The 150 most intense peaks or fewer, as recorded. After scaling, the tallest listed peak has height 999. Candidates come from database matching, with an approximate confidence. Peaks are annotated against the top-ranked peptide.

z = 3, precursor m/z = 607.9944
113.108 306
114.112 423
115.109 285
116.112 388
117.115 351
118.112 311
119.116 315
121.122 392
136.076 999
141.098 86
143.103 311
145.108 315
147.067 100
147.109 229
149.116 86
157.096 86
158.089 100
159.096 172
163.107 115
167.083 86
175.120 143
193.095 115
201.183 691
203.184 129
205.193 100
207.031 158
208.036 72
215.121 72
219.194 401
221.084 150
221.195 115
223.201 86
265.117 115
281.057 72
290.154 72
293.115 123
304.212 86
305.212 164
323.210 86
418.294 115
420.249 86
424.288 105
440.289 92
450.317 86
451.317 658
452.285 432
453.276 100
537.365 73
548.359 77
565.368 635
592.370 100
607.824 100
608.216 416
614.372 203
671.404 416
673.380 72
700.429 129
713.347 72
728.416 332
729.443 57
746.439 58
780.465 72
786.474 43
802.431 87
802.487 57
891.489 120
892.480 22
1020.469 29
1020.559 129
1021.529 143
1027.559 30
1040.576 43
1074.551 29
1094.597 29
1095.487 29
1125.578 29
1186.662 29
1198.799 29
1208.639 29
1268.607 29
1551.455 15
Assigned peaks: 451.317: y1, 614.372: y2, 671.404: y3, 802.431: y4, 452.285: b1, 565.368: b2, 728.416: b3, 891.489: b4, 424.288: a1, 537.365: a2, 700.429: a3, 136.076: Imm-Y, 305.212: intact tag, 113.108: reporter ion, 114.112: reporter ion, 115.109: reporter ion, 116.112: reporter ion, 117.115: reporter ion, 118.112: reporter ion, 119.116: reporter ion, 121.122: reporter ion
Rank 1: (itraq8)-FLYYEMGYK(itraq8) - confident
Monoisotopic mass: 1820.9633 Da
Error: -1.0 ppm
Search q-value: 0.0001
Protein match: Glycerol-3-phosphate dehydrogenase, mitochondrial (GPD2, P43304)
Residues: 598-606

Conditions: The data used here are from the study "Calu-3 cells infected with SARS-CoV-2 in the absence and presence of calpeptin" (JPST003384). Species sampled: Homo sapiens. The sample: strain: Calu-3; material: cells. The protease used was trypsin. The peptides were measured on TripleTOF 5600.